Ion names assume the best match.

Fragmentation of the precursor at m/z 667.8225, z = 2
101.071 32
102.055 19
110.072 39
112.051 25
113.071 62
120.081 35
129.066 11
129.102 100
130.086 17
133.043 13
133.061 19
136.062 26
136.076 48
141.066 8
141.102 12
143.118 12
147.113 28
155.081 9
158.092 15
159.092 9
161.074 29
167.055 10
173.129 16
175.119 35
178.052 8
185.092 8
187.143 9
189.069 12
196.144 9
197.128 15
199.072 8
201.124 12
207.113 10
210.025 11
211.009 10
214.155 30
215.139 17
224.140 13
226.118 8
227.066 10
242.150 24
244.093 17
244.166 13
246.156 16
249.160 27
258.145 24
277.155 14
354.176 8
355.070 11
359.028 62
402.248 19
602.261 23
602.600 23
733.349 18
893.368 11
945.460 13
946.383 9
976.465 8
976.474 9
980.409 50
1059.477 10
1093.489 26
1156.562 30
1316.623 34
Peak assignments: y(9)+ 980.409 | y(1)+ 175.119 | a(1)+ 101.071 | a(2)+ 214.155 | y(10)+ 1093.489 | b(2)+ 242.150 | y(4)+ 402.248 | immonium E 102.055 | y(7)+ 733.349 | int. DGA 244.093 | y(1)-NH3+ 158.092 | immonium C(cam) 133.043 | b(2)-H2O+ 224.140 | y(8)+ 893.368
Ranking:
- QLISC[Carbamidomethyl]SEDGAVR (confidence 0.99)
Modifications: carbamidomethylation on C5 | Error: +0.6 ppm | Share of listed intensity explained: 24% | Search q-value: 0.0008 | Protein: WD repeat-containing protein 41 (Wdr41, Q3UDP0) | Position in protein: 336-347 | Stretches of unproven order: Q1-L2, S6-D8, G9-V11

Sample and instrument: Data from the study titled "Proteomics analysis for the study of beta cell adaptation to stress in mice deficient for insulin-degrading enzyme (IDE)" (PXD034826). Biological source: Mus musculus. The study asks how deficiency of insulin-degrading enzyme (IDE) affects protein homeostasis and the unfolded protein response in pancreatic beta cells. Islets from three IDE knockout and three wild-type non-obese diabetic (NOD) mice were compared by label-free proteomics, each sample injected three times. The sample: strain: NOD; material: pancreatic islets. Digestion: trypsin. Data were collected on timsTOF. The peak lists were processed by MaxQuant, which moves fragments of known charge to their 1+ m/z.